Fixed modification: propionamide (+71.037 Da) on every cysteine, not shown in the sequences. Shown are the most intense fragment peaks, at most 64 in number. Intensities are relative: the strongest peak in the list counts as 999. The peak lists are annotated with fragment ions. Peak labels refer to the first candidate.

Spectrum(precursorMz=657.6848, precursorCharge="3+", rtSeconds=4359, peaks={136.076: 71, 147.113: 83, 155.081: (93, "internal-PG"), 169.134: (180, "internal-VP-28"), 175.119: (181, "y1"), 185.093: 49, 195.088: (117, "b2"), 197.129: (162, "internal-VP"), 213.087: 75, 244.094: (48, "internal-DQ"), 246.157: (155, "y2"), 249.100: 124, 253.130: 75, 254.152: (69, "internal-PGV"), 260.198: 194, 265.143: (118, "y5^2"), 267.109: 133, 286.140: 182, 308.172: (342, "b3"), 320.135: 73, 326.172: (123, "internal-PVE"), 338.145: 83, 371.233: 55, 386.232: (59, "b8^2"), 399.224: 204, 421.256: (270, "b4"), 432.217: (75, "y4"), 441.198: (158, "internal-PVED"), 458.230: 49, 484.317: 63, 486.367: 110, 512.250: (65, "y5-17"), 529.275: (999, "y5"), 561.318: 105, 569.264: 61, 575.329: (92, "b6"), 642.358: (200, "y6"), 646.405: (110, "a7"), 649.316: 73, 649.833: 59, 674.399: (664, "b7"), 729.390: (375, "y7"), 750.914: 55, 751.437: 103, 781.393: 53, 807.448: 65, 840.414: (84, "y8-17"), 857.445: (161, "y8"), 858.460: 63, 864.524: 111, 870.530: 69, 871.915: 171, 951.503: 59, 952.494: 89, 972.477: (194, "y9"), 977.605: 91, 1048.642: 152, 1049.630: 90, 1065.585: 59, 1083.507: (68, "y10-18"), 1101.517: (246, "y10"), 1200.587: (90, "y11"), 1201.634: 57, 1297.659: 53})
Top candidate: GHLLPGVPVEDQSLPGEAR, very high, 99%
Formula: C86H139N25O28 | Monoisotopic mass: 1970.0221 Da | Bonds covered: 15 of 18 | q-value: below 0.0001 | From protein: Isoform 4 of Microtubule-associated protein 4 (MAP4, P27816-4) | Protein positions: 180-198 | Observed mass: 1970.033 Da | Stretches of unproven order: G1-H2, P5-G6, G16-E17

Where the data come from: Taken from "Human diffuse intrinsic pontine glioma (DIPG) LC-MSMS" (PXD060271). This one is from Homo sapiens. Whole cell lysates pulled down with anti-Flag affinity gel; eluates run on SDS-PAGE, Coomassie-stained, all bands excised and in-gel digested; LC-MS/MS on Q Exactive HF; proteins searched against human UniProt at 1% FDR. Enzyme: trypsin. Fragment spectra were generated by HCD and measured on Q Exactive HF.